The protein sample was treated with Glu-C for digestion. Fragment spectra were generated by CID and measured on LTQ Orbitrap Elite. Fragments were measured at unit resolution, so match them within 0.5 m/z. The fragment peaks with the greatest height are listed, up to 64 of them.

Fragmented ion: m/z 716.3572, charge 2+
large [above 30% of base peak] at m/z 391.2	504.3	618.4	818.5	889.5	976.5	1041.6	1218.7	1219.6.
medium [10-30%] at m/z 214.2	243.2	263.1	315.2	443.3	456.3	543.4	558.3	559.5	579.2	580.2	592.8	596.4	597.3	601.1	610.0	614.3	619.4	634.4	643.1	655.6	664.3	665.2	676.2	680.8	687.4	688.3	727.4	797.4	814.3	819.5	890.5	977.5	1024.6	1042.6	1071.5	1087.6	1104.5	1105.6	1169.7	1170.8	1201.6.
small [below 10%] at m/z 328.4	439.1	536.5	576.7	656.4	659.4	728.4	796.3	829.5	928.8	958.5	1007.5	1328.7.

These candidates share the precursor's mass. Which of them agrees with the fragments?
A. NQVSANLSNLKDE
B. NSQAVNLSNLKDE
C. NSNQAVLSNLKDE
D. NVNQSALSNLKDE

(D)
Matched b and y ions: 14 for A, 13 for B, 14 for C and 22 for D.

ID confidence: 0.99
Interpreted peaks: 214.2 is b2, 263.1 is y2, 391.2 is y3, 456.3 is b4, 504.3 is y4, 543.4 is b5, 596.4 is b6-H2O, 597.3 is b6-NH3, 610.0 is y11++, 614.3 is b6, 618.4 is y5, 619.4 is y5 iso1, 659.4 is y12++, 687.4 is y6-H2O, 727.4 is b7, 797.4 is b8-NH3, 814.3 is b8, 818.5 is y7, 819.5 is y7 iso1, 889.5 is y8, 890.5 is y8 iso1, 958.5 is y9-H2O, 976.5 is y9, 977.5 is y9 iso1, 1024.6 is b10-NH3, 1041.6 is b10, 1042.6 is b10 iso1, 1087.6 is y10-NH3, 1104.5 is y10, 1105.6 is y10 iso1, 1169.7 is b11, 1170.8 is b11 iso1, 1201.6 is y11-NH3, 1218.7 is y11, 1219.6 is y11 iso1